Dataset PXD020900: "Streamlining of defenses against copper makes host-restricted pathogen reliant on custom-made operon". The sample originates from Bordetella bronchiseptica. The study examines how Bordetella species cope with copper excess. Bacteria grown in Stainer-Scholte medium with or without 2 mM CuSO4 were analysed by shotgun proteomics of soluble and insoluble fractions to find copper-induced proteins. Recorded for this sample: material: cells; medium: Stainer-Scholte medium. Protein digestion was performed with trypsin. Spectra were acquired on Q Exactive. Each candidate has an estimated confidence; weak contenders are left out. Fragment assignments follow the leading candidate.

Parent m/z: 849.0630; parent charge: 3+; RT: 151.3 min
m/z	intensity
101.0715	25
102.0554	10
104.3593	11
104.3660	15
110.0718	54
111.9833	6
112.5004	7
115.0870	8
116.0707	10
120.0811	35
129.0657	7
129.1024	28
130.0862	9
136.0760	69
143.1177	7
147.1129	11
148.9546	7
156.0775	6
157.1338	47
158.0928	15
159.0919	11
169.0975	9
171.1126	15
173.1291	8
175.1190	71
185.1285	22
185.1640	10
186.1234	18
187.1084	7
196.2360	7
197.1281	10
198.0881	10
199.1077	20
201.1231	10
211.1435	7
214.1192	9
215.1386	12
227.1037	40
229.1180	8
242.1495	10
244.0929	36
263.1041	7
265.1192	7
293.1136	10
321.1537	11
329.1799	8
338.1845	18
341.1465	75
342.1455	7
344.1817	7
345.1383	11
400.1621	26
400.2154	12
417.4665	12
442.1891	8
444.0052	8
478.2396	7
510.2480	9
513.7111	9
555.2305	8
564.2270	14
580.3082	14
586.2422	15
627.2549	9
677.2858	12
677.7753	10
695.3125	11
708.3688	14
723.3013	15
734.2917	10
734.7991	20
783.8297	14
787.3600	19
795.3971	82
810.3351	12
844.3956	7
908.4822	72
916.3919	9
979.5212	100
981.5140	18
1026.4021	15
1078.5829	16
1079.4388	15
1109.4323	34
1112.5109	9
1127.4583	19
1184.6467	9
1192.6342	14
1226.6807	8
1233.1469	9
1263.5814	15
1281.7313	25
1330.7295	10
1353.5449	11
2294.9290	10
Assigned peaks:
| m/z | ion |
|---|---|
| 175.1190 | y1 |
| 338.1845 | y2 |
| 580.3082 | y4 |
| 708.3688 | y5 |
| 795.3971 | y6 |
| 908.4822 | y7 |
| 979.5212 | y8 |
| 1078.5829 | y9 |
| 1192.6342 | y10 |
| 263.1041 | b2 |
| 400.1621 | b3 |
| 586.2422 | b4 |
| 723.3013 | b5 |
| 810.3351 | b6 |
| 1026.4021 | b8 |
| 513.7111 | b8^2 |
| 1127.4583 | b9 |
| 564.2270 | b9^2 |
| 1353.5449 | b11 |
| 677.2858 | b11^2 |
| 734.2917 | b12^2 |
| 783.8297 | b13^2 |
| 158.0928 | y1-17 |
| 321.1537 | y2-17 |
| 1109.4323 | b9-18 |
| 555.2305 | b9-18^2 |
| 143.1177 | int(VA-28) |
| 157.1338 | int(AL-28) |
| 171.1126 | int(VA) |
| 173.1291 | int(LS-28) |
| 185.1285 | int(AL) |
| 186.1234 | int(NV-28) |
| 199.1077 | int(TP) |
| 201.1231 | int(LS) |
| 214.1192 | int(NV) |
| 227.1037 | int(PE) |
| 244.0929 | int(EN) |
| 329.1799 | int(LSQ) |
| 341.1465 | int(PEN) |
| 345.1383 | int(SQE) |
| 101.0715 | imm Q |
| 102.0554 | imm E |
| 110.0718 | imm H |
| 120.0811 | imm F |
| 136.0760 | imm Y |
| 159.0919 | imm W |
Leading candidate: FDHWHSTDTPENVALSQEIYR
Estimated probability: 99%
Competing matches: -
PTMs: none
Chemical formula: C113H161N31O37
Precursor mass error: +0.1 ppm
Bond coverage: 16 of 20
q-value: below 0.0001
Residues the ladder does not order: F1-D2, T7-D8, P10-E11, E18-I19